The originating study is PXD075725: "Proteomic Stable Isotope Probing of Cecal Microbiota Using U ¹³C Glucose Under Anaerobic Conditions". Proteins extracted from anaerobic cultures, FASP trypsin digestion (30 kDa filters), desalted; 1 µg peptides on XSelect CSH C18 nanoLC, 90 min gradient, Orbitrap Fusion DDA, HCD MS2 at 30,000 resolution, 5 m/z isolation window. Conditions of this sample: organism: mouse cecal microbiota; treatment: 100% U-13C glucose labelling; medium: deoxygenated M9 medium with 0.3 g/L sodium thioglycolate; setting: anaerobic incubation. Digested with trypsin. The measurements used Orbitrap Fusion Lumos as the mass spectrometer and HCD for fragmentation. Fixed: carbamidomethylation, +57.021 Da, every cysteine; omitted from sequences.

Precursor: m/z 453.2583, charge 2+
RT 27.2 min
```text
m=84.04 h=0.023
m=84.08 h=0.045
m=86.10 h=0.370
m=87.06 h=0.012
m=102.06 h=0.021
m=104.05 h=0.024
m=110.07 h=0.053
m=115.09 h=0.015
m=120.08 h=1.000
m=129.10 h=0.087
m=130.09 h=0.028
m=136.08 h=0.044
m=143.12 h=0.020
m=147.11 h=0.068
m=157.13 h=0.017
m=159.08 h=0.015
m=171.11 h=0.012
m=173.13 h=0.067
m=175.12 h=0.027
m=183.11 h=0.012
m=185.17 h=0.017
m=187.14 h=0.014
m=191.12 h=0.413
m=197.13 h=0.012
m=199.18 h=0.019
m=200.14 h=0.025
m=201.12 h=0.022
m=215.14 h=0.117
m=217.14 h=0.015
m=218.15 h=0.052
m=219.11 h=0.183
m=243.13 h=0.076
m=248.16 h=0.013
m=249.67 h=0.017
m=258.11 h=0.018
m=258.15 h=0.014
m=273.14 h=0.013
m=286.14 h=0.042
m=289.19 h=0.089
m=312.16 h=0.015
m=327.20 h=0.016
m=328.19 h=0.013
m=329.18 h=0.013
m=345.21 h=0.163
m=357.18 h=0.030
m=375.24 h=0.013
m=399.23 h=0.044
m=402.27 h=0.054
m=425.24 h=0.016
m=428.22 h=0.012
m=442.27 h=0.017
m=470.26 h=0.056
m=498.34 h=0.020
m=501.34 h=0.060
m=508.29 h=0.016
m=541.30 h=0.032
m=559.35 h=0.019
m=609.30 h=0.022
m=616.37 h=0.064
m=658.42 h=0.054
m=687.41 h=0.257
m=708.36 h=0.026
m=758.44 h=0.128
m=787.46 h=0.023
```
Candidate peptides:
#1 FAADVLAAK [99%]
Formula: C42H68N10O12; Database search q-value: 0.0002
Peaks accounted for: 84.08 = K-NH3 immonium, 86.10 = L/I immonium, 120.08 = F immonium, 129.10 = y1-H2O, 130.09 = y1-NH3, 147.11 = y1, 191.12 = a2, 200.14 = y2-H2O, 201.12 = y2-NH3, 218.15 = y2, 219.11 = b2, 258.11 = AAD internal, 286.14 = ADV internal, 289.19 = y3, 328.19 = DVL internal, 357.18 = AADV internal, 399.23 = ADVL internal, 402.27 = y4, 501.34 = y5, 616.37 = y6, 687.41 = y7, 758.44 = y8